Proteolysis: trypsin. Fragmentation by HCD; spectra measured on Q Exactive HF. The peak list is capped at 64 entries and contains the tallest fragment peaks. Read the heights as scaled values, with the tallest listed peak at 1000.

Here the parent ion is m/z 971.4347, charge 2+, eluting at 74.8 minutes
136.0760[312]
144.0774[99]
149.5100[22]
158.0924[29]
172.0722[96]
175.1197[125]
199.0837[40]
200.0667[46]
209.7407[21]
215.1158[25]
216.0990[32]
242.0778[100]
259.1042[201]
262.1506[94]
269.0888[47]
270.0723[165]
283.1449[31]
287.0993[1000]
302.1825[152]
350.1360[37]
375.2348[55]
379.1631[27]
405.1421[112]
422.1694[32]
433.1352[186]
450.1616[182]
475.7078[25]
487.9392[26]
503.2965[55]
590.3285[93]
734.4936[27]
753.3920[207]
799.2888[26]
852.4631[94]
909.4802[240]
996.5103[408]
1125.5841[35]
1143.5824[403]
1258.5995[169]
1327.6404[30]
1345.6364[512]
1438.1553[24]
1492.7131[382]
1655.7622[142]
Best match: [+57.0215]-NDYFSDFSGVYSQISR
Estimated confidence: leaning
Alternatives: ND[+57.0215]YFSDFSGVYSQISR (doubtful)
Same sequence; the site is what is uncertain.
Interpreted peaks for the first candidate: immonium Y (136.08); a1+ (144.08); y1-NH3+ (158.09); b1+ (172.07); y1+ (175.12); int SQ (216.10); a2+ (259.10); y2+ (262.15); b2-H2O+ (269.09); b2-NH3+ (270.07); b2+ (287.10); int FSD (350.14); y3+ (375.23); int YSQ (379.16); a3+ (422.17); b3-NH3+ (433.14); b3+ (450.16); y4+ (503.30); y5+ (590.33); y6+ (753.39); b6+ (799.29); y7+ (852.46); y8+ (909.48); y9+ (996.51); y10-H2O+ (1125.58); y10+ (1143.58); y11+ (1258.60); y12-H2O+ (1327.64); y12+ (1345.64); y13+ (1492.71); y14+ (1655.76)